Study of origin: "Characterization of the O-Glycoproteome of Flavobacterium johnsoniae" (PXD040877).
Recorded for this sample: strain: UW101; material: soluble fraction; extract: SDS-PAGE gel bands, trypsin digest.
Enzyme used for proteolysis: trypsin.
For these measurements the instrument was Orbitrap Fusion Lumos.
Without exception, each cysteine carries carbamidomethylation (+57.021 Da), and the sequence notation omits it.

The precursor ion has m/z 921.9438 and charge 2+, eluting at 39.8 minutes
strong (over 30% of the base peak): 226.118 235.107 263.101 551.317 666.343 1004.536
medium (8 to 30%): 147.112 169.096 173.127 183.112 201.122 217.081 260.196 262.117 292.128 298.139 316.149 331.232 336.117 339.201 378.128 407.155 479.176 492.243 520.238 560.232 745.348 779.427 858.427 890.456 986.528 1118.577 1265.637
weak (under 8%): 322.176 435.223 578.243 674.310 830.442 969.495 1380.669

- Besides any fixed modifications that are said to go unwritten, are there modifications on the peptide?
  Yes. To report: deamidation on N11.

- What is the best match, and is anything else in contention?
  VTDFDFNPQLN[+0.9840]GYAIK
Confidence: high

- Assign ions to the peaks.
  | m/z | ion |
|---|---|
| 147.11 | y1 |
| 173.13 | a2 |
| 183.11 | b2-H2O |
| 201.12 | b2 |
| 217.08 | internal TD |
| 226.12 | internal PQ |
| 235.11 | internal YA |
| 260.20 | y2 |
| 262.12 | internal FN |
| 263.10 | internal DF |
| 292.13 | internal GYA |
| 298.14 | b3-H2O |
| 316.15 | b3 |
| 331.23 | y3 |
| 336.12 | internal N[+0.9840]GY |
| 339.20 | internal PQL |
| 378.13 | internal DFD |
| 407.16 | internal N[+0.9840]GYA |
| 479.18 | internal TDFD |
| 551.32 | y5 |
| 560.23 | b5-H2O |
| 578.24 | b5 |
| 666.34 | y6 |
| 674.31 | internal PQLN[+0.9840]GY |
| 779.43 | y7 |
| 890.46 | y8-NH3 |
| 1004.54 | y9 |
| 1118.58 | y10 |
| 1265.64 | y11 |
| 1380.67 | y12 |

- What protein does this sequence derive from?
  Carbamoyl-phosphate synthase, large subunit (carB, A5FNT7), residues 885 to 900.

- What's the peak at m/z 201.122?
  At m/z 201.122: b2, corresponding to the first 2 residues (VT), charge 1+.

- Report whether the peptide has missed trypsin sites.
  None were missed.